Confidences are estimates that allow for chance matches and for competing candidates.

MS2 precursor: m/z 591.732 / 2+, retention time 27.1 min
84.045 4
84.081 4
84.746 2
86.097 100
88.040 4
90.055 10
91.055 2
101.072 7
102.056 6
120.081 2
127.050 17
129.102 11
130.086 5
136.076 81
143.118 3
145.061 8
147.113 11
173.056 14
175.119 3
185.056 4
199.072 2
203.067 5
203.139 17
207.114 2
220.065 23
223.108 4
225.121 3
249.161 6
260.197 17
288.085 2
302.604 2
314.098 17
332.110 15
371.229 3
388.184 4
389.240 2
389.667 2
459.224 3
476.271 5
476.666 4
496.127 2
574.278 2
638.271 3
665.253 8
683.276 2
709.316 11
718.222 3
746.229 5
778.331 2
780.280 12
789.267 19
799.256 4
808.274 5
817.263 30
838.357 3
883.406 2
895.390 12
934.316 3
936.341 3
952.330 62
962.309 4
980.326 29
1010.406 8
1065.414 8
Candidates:
- GDDGESYAYLA with a sodium ion in place of a proton (+21.982 Da) (unlocalised), probability 0.90
Protein's organism: Saccharomyces cerevisiae
Neutral mass: 1181.449 Da
Interpreted peaks:
  86.097 immonium L/I
  88.040 immonium D
  90.055 y1
  136.076 immonium Y
  145.061 a2
  173.056 b2
  203.139 y2
  288.085 b3
  496.127 b5
  746.229 b7
  789.267 a8
  799.256 b8-H2O
  817.263 b8
  838.357 y7
  895.390 y8
  952.330 a9
  962.309 b9-H2O
  980.326 b9
  1010.406 y9

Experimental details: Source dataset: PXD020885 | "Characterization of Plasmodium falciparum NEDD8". The sample originates from Saccharomyces cerevisiae. Protein digestion was performed with trypsin. Setup: Q Exactive HF, HCD.